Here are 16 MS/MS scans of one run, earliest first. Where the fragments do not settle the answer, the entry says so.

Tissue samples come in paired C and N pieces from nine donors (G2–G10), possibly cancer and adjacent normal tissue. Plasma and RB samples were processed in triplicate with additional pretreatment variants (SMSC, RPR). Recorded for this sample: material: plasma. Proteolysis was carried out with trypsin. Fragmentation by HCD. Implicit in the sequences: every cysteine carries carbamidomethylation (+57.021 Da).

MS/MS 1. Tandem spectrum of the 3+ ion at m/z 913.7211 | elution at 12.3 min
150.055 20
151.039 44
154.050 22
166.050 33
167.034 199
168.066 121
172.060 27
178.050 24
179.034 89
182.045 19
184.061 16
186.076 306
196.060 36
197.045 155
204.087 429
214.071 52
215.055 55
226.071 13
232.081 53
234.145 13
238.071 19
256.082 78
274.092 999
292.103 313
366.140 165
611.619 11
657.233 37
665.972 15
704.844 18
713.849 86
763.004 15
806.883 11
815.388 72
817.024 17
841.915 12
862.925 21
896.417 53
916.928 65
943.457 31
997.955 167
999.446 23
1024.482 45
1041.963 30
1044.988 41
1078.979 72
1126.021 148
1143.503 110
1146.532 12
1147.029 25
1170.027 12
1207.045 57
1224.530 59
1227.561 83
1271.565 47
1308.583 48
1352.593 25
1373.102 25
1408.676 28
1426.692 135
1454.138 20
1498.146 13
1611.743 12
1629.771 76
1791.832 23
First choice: no peptide assigned
Neutral mass: 2738.141 Da

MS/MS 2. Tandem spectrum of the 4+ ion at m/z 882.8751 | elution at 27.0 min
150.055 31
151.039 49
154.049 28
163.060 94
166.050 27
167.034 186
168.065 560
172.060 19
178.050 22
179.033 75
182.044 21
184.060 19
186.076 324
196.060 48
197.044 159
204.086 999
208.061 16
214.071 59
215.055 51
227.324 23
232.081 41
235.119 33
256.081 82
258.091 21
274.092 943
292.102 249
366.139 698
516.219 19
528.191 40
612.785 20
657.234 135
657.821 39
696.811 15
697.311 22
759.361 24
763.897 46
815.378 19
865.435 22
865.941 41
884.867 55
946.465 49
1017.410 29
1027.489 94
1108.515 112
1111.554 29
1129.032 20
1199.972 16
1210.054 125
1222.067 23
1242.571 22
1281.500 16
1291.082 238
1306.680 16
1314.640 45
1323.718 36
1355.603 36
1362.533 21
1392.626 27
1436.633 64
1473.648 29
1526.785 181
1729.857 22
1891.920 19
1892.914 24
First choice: no reliable match
Neutral mass: 3527.471 Da

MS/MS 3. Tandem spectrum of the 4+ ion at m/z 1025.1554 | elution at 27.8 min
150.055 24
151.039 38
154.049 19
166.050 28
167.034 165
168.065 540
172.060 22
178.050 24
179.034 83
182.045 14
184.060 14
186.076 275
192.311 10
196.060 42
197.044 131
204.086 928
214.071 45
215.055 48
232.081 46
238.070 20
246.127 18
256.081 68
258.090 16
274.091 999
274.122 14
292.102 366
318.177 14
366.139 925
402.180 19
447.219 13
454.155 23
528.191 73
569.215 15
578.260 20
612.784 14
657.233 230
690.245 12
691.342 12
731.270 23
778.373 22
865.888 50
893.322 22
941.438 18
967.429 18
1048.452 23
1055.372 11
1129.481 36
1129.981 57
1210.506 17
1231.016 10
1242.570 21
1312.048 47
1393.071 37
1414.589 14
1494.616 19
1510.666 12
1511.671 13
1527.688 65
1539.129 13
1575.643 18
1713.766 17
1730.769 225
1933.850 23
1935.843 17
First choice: CIQAN[Glycan:HexNAc5Hex6NeuAc2]YSLMENGK [90%]
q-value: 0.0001 | Neutral mass: 4096.592 Da | Order taken from the database: C1-I2, A4-N5, N11-K13
Assigned peaks: HexNAc-2H2O 168.07, HexNAc-H2O 186.08, HexNAc 204.09, a2 246.13, NeuAc-H2O 274.09, b2 274.12, NeuAc 292.10, y3 318.18, HexHexNAc 366.14, b3 402.18, y4 447.22, Hex2HexNAc 528.19, y5 578.26, HexHexNAcNeuAc 657.23, y6 691.34, y7 778.37, Y1^2 865.89, y8 941.44, Y2^2 967.43, Y3^2 1048.45, Y4^2 1129.48, Y4^2 M+1 1129.98, Y0 1527.69, Y1 1730.77, Y2 1933.85

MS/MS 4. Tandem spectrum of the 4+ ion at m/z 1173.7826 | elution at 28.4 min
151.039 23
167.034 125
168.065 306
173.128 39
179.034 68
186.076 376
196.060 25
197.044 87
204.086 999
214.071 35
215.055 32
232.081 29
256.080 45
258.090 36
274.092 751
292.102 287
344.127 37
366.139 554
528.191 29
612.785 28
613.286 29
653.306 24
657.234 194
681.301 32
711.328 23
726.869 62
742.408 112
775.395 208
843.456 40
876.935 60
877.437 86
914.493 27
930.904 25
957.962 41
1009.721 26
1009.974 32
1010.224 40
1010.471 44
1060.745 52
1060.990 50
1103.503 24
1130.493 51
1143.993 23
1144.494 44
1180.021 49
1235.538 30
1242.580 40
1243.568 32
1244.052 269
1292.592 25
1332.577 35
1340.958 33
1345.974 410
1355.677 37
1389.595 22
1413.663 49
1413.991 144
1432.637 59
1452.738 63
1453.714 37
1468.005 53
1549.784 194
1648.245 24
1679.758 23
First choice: unknown
Neutral mass: 4691.101 Da

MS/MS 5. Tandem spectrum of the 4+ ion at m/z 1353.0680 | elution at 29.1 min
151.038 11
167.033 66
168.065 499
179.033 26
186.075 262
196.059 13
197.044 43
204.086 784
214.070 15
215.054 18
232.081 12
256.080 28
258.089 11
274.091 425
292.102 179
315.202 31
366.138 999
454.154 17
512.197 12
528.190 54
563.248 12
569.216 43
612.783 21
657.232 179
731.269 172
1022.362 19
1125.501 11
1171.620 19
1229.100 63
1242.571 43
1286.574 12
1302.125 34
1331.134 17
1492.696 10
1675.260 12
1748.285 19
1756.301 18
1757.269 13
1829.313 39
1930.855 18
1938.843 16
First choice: no confident match
Neutral mass: 5408.243 Da

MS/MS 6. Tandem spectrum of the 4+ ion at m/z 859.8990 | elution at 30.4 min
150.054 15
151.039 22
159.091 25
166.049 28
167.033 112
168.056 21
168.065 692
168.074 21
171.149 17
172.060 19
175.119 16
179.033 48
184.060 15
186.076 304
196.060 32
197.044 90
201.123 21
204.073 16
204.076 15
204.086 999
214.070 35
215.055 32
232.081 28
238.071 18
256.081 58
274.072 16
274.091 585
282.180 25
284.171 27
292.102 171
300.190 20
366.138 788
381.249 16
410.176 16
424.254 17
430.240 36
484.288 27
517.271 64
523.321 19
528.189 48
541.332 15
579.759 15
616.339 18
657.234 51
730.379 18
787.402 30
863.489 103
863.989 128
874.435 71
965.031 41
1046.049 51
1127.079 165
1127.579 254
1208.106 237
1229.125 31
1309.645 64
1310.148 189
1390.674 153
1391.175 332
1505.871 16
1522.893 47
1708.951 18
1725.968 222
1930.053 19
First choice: VVTVAALGTN[Glycan:HexNAc4Hex5NeuAc1]ISIHK [90%]
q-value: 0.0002 | Neutral mass: 3435.567 Da | Order taken from the database: V1-T3, V4-A6, L7-I11, S12-I13, H14-K15
Assigned peaks: HexNAc-2H2O 168.07, a2 171.15, HexNAc-H2O 186.08, internal VT 201.12, HexNAc 204.09, NeuAc-H2O 274.09, b3-H2O 282.18, y2 284.17, NeuAc 292.10, b3 300.19, HexHexNAc 366.14, b4-H2O 381.25, y4 484.29, b6-H2O 523.32, Hex2HexNAc 528.19, b6 541.33, HexHexNAcNeuAc 657.23, Y1^2 863.49, Y1^2 M+1 863.99, Y2^2 965.03, Y3^2 1046.05, Y4^2 1127.08, Y4^2 M+1 1127.58, Y5^2 1208.11, Y0 1522.89, Y1 1725.97

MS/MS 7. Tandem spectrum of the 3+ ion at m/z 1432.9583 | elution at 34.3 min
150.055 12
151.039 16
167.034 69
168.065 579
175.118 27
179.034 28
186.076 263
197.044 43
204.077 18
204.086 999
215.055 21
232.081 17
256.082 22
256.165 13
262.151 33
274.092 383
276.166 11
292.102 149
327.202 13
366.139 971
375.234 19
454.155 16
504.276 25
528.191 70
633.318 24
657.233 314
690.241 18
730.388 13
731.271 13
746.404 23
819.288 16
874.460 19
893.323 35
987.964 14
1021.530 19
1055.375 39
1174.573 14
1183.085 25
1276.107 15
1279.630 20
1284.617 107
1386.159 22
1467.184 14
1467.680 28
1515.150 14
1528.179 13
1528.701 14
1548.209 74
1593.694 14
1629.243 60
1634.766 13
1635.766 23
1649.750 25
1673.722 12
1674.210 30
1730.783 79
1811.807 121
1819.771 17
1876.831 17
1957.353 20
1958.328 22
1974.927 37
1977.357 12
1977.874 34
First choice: AALAAFNAQNNGSNFQLEEISR with an N-glycan of about 1931 Da, composition not settled, taking the precursor as the M+1 isotope peak [90%]
Neutral mass: 4295.853 Da
Assigned peaks: HexNAc-2H2O 168.07, y1 175.12, HexNAc-H2O 186.08, HexNAc 204.09, b3 256.17, y2 262.15, b4 327.20, HexHexNAc 366.14, y3 375.23, y4 504.28, Hex2HexNAc 528.19, y5 633.32, b8 730.39, y6 746.40, y7 874.46, y8 1021.53, Y0^2 1183.09, y11 1279.63, Y1^2 1284.62, Y2^2 1386.16, Y3^2 1467.18, Y3^2 M+1 1467.68, Y4^2 1548.21, Y5^2 1629.24, y14 1635.77

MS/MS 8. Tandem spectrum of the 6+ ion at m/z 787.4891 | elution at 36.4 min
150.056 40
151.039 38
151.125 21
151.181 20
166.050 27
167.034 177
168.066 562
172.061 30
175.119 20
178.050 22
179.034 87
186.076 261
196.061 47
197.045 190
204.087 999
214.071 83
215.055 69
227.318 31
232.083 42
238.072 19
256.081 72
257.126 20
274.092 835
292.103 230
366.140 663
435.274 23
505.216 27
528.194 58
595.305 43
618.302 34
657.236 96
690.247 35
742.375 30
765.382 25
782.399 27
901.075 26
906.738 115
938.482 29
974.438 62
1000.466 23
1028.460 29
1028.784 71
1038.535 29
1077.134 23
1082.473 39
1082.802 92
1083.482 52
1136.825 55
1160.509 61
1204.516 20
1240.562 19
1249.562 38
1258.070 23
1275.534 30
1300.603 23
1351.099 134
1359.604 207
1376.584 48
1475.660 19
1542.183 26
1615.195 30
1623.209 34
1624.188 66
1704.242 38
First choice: QQQHLFGSNVTDCSGNFCLFR with an N-glycan of composition HexNAc4Hex5NeuAc2 (+2204.772 Da) (unlocalised) [90%]
Neutral mass: 4718.891 Da
Assigned peaks: HexNAc-2H2O 168.07, y1 175.12, HexNAc-H2O 186.08, HexNAc 204.09, b2 257.13, NeuAc-H2O 274.09, NeuAc 292.10, HexHexNAc 366.14, y3 435.27, b4-NH3 505.22, Hex2HexNAc 528.19, y4 595.31, b5-NH3 618.30, HexHexNAcNeuAc 657.24, y5 742.38, b6 782.40, Y1^3 906.74, Y2^3 974.44, y8 1000.47, Y3^3 1028.46, Y4^3 1082.47, Y4^3 M+1 1082.80, y9 1160.51, Y0^2 1258.07, y10 1275.53, Y1^2 1359.60, y11 1376.58, y12 1475.66, Y3^2 1542.18, Y4^2 1623.21, Y5^2 1704.24

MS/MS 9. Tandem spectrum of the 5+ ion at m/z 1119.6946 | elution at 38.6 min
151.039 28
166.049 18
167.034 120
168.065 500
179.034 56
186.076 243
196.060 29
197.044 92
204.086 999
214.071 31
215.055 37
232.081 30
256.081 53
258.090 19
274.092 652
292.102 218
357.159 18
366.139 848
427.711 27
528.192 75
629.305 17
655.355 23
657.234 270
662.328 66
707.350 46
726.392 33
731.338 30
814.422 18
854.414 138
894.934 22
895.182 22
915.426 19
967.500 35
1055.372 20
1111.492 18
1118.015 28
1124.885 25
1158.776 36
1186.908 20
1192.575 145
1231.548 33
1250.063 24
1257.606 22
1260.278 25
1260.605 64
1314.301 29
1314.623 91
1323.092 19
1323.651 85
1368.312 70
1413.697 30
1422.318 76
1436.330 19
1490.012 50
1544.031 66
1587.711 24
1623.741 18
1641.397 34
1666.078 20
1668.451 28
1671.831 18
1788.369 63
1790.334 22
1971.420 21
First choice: FSLLGHASISCTVENETIGVWRPSPPTCEK, glycosylated (about 2222 Da of glycan, composition uncertain) [90%]
Neutral mass: 5593.437 Da
Assigned peaks: HexNAc-2H2O 168.07, HexNAc-H2O 186.08, HexNAc 204.09, NeuAc-H2O 274.09, NeuAc 292.10, HexHexNAc 366.14, Hex2HexNAc 528.19, y10^2 629.31, b6 655.36, HexHexNAcNeuAc 657.23, y12^2 707.35, b7 726.39, y6 731.34, y14^2 814.42, y8 915.43, Y0^3 1124.89, Y1^3 1192.58, y10 1257.61, Y2^3 1260.28, Y2^3 M+1 1260.61, Y3^3 1314.30, Y4^3 1368.31, y12 1413.70, Y5^3 1422.32, Y1^2 1788.37

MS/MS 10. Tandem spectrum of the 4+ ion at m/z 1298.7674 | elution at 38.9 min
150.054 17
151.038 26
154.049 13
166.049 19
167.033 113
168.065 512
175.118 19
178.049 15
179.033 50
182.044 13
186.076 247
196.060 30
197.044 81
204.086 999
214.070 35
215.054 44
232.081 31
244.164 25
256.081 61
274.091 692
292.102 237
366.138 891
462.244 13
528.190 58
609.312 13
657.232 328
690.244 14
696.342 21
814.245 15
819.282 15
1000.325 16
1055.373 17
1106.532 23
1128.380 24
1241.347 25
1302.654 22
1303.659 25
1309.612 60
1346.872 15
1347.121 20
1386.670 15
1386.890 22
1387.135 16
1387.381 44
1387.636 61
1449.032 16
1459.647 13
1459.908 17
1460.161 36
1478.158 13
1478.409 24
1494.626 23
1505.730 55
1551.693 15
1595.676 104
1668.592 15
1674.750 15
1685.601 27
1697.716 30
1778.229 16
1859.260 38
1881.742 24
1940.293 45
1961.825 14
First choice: GCSCFSDWQGPGCSVPVPAN[Glycan:HexNAc4Hex5NeuAc2]QSFWTR [90%]
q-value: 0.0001 | Neutral mass: 5191.040 Da | Order taken from the database: G1-D7, G10-V15, P16-V17, P18-Q21, W24-T25
Assigned peaks: HexNAc-2H2O 168.07, y1 175.12, HexNAc-H2O 186.08, HexNAc 204.09, NeuAc-H2O 274.09, NeuAc 292.10, HexHexNAc 366.14, y3 462.24, Hex2HexNAc 528.19, y4 609.31, HexHexNAcNeuAc 657.23, y5 696.34, b7 814.25, b8 1000.33, y9 1106.53, b9 1128.38, y11 1302.65, y11 M+1 1303.66, Y1^2 1595.68, b15-NH3 1668.59, b15 1685.60, Y3^2 1778.23, Y4^2 1859.26, b17 1881.74, Y5^2 1940.29

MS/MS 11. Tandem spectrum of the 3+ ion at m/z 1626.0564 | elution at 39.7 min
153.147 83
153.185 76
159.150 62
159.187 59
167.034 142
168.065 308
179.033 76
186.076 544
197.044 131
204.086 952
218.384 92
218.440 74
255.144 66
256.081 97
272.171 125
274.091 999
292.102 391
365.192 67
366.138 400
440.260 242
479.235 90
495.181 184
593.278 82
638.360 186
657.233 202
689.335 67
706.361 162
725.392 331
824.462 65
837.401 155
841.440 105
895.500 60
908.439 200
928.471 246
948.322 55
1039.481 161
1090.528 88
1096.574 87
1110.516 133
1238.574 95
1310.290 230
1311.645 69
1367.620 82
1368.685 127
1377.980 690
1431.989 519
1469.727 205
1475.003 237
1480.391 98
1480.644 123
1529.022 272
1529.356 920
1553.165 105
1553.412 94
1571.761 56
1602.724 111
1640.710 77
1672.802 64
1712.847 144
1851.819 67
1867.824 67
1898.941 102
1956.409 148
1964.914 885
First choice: GVAHNNLMAMAQETGDNLYWGSVTGSQSNAVSPTPAPR and O-linked sugar of composition HexNAc1Hex1NeuAc2 (+947.323 Da), position not fixed by the fragments [90%]
Neutral mass: 4875.147 Da
Assigned peaks: HexNAc-2H2O 168.07, HexNAc-H2O 186.08, HexNAc 204.09, y2-NH3 255.14, y2 272.17, NeuAc-H2O 274.09, NeuAc 292.10, b4 365.19, HexHexNAc 366.14, y4 440.26, b5 479.24, b6 593.28, y6 638.36, HexHexNAcNeuAc 657.23, b7-NH3 689.34, b7 706.36, y7 725.39, y8 824.46, b8 837.40, y9 895.50, b9 908.44, b10 1039.48, y11 1096.57, b11 1110.52, b12 1238.57, Y0^3 1310.29, b13 1367.62, y14 1368.69, Y1^3 1377.98, y15 1469.73, b31^2 1602.72, b16 1640.71, y18 1712.85, b18 1867.82, y19 1898.94, Y0^2 1964.91

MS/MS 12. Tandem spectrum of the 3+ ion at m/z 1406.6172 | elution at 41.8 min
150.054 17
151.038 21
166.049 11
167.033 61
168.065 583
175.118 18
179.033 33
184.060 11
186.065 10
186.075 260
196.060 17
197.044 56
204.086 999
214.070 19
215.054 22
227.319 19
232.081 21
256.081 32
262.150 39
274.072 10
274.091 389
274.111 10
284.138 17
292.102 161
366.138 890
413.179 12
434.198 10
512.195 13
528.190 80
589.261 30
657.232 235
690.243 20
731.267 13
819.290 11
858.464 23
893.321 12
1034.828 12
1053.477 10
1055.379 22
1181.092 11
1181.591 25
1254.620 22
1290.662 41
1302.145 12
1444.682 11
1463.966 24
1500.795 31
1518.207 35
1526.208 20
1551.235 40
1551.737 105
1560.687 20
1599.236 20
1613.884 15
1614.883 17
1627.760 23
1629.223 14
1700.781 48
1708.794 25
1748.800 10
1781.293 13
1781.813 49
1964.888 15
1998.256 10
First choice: N[Glycan:HexNAc4Hex5Fuc1NeuAc1]VSEDLPLPTFSPTLLGDSR [90%]
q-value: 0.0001 | Neutral mass: 4216.830 Da | Order taken from the database: N1-D5, P7-L8, P9-S12, P13-L16, G17-D18
Assigned peaks: HexNAc-2H2O 168.07, y1 175.12, HexNAc-H2O 186.08, HexNAc 204.09, y2 262.15, NeuAc-H2O 274.09, NeuAc 292.10, HexHexNAc 366.14, y4 434.20, HexHexNAcFuc 512.20, Hex2HexNAc 528.19, HexHexNAcNeuAc 657.23, y8 858.46, Y1^2 1181.09, Y1^2 M+1 1181.59, y12 1290.66, Y4^2 1444.68, y14 1500.80, y15 1613.88, y15 M+1 1614.88

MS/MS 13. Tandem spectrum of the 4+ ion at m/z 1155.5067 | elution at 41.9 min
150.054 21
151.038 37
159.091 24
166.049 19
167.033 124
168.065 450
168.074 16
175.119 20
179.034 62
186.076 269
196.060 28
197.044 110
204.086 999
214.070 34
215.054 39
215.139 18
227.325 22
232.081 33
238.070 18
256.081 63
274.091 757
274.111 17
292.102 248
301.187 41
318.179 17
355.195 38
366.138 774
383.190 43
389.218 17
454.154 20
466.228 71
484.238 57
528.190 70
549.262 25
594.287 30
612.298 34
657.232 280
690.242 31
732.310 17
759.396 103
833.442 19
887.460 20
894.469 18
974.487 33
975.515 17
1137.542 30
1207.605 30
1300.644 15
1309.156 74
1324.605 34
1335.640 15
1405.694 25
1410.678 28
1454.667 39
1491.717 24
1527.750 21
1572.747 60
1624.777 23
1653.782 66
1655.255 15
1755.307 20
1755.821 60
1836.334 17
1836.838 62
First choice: GFLALYQTVAVN[Glycan:HexNAc4Hex5NeuAc2]YSQPISEASR [90%]
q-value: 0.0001 | Neutral mass: 4617.998 Da | Order taken from the database: G1-L3, L5-T8, V9-N12, P16-I17, S18-S21
Assigned peaks: HexNAc-2H2O 168.07, y1 175.12, HexNAc-H2O 186.08, HexNAc 204.09, NeuAc-H2O 274.09, NeuAc 292.10, b3 318.18, HexHexNAc 366.14, b4 389.22, Hex2HexNAc 528.19, y5 549.26, HexHexNAcNeuAc 657.23, y7 759.40, y8 887.46, b8 894.47, y9 974.49, b9-H2O 975.52, y10 1137.54, Y0^2 1207.61, Y1^2 1309.16, Y2^2 1410.68, Y3^2 1491.72, Y4^2 1572.75, Y5^2 1653.78

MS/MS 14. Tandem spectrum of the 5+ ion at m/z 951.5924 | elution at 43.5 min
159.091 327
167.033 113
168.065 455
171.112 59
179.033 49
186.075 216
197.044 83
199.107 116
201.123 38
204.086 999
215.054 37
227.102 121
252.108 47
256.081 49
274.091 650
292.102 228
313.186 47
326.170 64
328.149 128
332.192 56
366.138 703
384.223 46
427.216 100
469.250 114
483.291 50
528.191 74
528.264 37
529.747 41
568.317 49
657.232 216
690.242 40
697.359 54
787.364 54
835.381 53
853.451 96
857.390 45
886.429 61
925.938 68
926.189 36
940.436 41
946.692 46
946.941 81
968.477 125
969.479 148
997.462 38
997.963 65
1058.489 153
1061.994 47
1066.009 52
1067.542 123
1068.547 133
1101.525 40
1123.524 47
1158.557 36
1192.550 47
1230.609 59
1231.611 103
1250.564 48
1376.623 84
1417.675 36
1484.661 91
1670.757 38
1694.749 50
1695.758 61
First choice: no confident match
Neutral mass: 4752.926 Da

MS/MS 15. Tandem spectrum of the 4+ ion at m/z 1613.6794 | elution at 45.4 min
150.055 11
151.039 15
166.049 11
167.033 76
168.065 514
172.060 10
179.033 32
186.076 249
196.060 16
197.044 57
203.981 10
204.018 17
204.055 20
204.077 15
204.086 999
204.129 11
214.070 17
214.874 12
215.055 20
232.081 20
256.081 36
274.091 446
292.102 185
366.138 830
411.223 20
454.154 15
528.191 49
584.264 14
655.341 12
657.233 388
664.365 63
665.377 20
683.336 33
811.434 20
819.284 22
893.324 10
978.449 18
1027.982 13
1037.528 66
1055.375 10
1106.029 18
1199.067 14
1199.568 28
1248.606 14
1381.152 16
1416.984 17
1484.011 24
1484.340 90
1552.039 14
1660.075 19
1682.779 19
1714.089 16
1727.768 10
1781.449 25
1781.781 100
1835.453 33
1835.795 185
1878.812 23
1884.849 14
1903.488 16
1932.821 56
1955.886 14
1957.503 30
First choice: no confident match
Neutral mass: 6450.688 Da

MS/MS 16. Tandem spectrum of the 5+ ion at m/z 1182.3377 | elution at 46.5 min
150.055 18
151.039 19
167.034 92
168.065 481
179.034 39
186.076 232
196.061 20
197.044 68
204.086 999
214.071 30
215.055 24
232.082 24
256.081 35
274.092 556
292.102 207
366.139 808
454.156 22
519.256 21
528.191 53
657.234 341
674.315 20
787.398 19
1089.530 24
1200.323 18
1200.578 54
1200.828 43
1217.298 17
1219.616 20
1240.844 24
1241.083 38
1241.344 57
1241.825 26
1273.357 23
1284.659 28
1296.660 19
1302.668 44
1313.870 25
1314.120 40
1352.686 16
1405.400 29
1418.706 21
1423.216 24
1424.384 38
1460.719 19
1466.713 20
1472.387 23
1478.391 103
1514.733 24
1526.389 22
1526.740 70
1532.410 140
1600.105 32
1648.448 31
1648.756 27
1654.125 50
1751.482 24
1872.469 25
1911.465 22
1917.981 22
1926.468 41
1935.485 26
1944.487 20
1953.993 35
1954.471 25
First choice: not identified
Neutral mass: 5906.652 Da